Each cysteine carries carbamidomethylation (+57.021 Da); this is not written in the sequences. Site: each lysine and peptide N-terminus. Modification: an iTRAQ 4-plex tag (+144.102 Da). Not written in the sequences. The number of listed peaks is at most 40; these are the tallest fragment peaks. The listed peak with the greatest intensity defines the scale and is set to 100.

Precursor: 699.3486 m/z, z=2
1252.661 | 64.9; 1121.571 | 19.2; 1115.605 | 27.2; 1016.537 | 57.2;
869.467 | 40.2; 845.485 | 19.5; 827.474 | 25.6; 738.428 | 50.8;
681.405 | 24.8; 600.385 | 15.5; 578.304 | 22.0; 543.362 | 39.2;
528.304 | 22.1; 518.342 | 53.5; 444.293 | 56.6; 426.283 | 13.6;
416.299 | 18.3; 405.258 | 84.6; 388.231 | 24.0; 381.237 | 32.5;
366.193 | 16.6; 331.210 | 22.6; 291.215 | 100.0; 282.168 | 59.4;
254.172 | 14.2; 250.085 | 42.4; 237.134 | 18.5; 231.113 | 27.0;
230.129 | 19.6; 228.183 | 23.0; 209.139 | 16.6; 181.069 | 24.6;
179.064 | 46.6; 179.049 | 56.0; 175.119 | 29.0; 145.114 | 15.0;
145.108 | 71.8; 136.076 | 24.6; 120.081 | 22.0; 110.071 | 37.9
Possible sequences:
* VSIVGTGSVGM[Oxidation]AC | high
PTMs: oxidation on M11
Bond coverage: 7 of 12
From protein: L-lactate dehydrogenase (Ldhal6b, Q8BVP2)
Position in protein: 73-85
Taxon: Mus musculus
Precursor neutral mass: 1396.683 Da
Specificity: one end was not made by the enzyme
Stretches of unproven order: V1-S2, T6-S8, V9-M11
Peak labels: 179.049: y1, 250.085: y2, 331.210: b2, 444.293: b3, 543.362: b4, 600.385: b5, 845.485: b8, 426.283: b3-H2O, 827.474: b8-H2O, 416.299: a3, 145.108: whole tag

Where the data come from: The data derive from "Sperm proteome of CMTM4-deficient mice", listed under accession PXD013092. Taxon: Mus musculus. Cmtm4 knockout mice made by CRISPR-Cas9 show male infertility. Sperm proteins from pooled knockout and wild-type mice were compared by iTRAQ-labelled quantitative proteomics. Conditions of this sample: material: sperm; itraq mix: Cmtm4 knockout and wild type. Cleavage enzyme: trypsin. Instrument used: Q Exactive.